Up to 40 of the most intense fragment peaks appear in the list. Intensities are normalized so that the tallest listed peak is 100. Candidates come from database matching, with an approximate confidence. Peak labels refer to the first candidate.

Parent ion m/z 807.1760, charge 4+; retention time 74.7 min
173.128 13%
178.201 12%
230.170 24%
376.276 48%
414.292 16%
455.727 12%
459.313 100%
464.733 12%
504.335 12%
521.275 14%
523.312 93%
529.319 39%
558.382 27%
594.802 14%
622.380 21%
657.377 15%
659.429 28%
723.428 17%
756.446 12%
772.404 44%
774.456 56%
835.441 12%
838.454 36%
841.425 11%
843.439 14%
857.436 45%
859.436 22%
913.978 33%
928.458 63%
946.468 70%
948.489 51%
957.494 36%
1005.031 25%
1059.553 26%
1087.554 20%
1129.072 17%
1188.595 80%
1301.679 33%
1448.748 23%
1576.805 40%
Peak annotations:
- 376.276: y1 +K[+229.1629]
- 523.312: y2 +M[+15.9949]
- 622.380: y3 +V
- 723.428: y4 +T
- 838.454: y5 +D
- 414.292: b2 +[+229.1629]-LA
- 529.319: b3 +D
- 657.377: b4 +Q
- 772.404: b5 +D
- 859.436: b6 +S
- 946.468: b7 +S
- 1059.553: b8 +I
- 1188.595: b9 +E
- 1301.679: b10 +I
- 1448.748: b11 +F
- 1576.805: b12 +Q
- 857.436: b13²⁺ +H
- 913.978: b14²⁺ +I
- 957.494: b15²⁺ +S
- 1087.554: b17²⁺ +LM[+15.9949]
- 459.313: y2-CH4SO
- 558.382: y3-CH4SO
- 659.429: y4-CH4SO
- 774.456: y5-CH4SO
- 841.425: b6-H2O
- 928.458: b7-H2O
- 948.489: b15-H2O²⁺
- 1005.031: b16-H2O²⁺
- 1129.072: b18-H2O²⁺
- 230.170: cleaved tag
Rank 1: [+229.1629]-LADQDSSIEIFQHISLM[+15.9949]TLDTVM[+15.9949]K[+229.1629] [confident, 99%]
PTMs: a TMT 6/10/11-plex tag on the N-terminus, oxidation on M17, oxidation on M23 and a TMT 6/10/11-plex tag on K24; Chemical formula: C135[13C]8H235N31[15N]2O46S2; Mass error: +1.1 ppm; Share of listed intensity explained: 90%; Bond coverage: 20 of 23; Source protein: Cytochrome P450 4A10 (Cyp4a10, O88833); Protein's organism: Mus musculus; Neutral mass: 3224.675 Da

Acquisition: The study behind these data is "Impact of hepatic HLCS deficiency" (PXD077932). Sample source (organism): Mus musculus. Enzyme used for proteolysis: trypsin. Acquired on Orbitrap Fusion Lumos with HCD.